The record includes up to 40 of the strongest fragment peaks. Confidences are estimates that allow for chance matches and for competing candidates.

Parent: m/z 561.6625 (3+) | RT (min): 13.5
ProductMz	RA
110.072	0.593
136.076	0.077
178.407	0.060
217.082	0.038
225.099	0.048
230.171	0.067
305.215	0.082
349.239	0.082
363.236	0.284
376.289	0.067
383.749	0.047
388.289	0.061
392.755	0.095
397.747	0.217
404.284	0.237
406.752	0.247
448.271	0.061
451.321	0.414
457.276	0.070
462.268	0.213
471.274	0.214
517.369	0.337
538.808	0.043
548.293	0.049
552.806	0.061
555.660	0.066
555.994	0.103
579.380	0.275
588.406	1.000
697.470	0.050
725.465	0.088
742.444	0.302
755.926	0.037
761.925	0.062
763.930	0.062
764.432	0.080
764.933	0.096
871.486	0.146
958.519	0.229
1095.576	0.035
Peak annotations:
y1: 451.321
y2: 579.380
y3: 742.444
y4: 871.486
y5: 958.519
y6: 1095.576
y6²⁺: 548.293
b1: 404.284
b2: 517.369
b3: 588.406
b4: 725.465
b4²⁺: 363.236
b5²⁺: 406.752
b6²⁺: 471.274
b7²⁺: 552.806
b5-H2O²⁺: 397.747
b6-H2O²⁺: 462.268
a1: 376.289
a4: 697.470
prec-H2O³⁺: 555.660
prec-NH3³⁺: 555.994
int. SE: 217.082
int. HS: 225.099
immonium H: 110.072
immonium Y: 136.076
intact tag: 305.215
Possible peptides:
- [TMTpro]-VIAHSEYQK[TMTpro]: secure, 99%
PTMs: a TMTpro tag on the N-terminus and a TMTpro tag on K9; Elemental formula: C64[13C]14H125N15[15N]4O21; Theoretical neutral mass: 1681.9649 Da; Explained intensity: 86%; Cleavages seen: 8 of 8; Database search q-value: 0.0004; Source protein: 5-formyltetrahydrofolate cyclo-ligase (MTHFS, P49914); Precursor neutral mass: 1681.966 Da; Residues the ladder does not order: none

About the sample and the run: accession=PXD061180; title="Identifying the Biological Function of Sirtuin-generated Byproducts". The sample was sourced from Homo sapiens. The sample: strain: HCT116; material: cell lysate; extract: soluble fraction after 48-58 °C heat gradient; multiplexed treatments: water control, O-acetyl-ADP-ribose, ADP-ribose, nicotinamide, NAD, AMP (1 mM each). Proteins were digested with trypsin. Instrument: Orbitrap Fusion Lumos, HCD.